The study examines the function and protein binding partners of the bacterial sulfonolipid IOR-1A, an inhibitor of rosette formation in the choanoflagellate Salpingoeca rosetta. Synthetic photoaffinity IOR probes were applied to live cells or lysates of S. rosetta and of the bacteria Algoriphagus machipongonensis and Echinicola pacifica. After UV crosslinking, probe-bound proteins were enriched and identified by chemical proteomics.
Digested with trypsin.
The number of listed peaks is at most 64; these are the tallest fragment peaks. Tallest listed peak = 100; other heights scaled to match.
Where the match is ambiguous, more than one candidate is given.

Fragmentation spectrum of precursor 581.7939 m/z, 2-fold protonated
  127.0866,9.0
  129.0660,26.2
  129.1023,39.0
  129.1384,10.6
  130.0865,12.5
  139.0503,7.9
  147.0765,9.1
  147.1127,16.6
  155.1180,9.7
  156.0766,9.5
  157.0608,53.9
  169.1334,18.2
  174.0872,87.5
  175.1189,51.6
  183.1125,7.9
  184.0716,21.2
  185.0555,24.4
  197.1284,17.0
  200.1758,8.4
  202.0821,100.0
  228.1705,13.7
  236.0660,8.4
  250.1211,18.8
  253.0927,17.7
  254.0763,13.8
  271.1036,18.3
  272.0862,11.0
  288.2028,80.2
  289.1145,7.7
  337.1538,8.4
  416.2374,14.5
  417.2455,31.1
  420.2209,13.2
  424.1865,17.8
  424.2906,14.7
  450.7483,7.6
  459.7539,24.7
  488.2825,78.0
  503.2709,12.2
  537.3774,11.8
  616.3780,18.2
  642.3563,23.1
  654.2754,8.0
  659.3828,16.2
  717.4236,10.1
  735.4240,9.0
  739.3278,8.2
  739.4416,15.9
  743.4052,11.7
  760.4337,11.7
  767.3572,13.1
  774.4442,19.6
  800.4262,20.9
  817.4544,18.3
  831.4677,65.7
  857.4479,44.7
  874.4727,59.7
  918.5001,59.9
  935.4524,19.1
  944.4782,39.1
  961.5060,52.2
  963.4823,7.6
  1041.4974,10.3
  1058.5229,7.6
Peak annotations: 175.1189 (y1), 288.2028 (y2), 417.2455 (y3), 488.2825 (y4), 659.3828 (y5), 760.4337 (y6), 817.4544 (y7), 874.4727 (y8), 961.5060 (y9), 202.0821 (b2), 289.1145 (b3), 642.3563 (y5-NH3), 743.4052 (y6-NH3), 800.4262 (y7-NH3), 857.4479 (y8-NH3), 944.4782 (y9-NH3), 184.0716 (b2-H2O), 185.0555 (b2-NH3), 271.1036 (b3-H2O), 272.0862 (b3-NH3), 174.0872 (a2)
Peptide: NSSGGTK(+43.01)AELR (prob. 0.90)
PTMs: carbamylation on K7
Chemical formula: C45H79N17O19
Monoisotopic mass: 1161.5738 Da
Bond coverage: 9 of 10
Taxon: Salpingoeca rosetta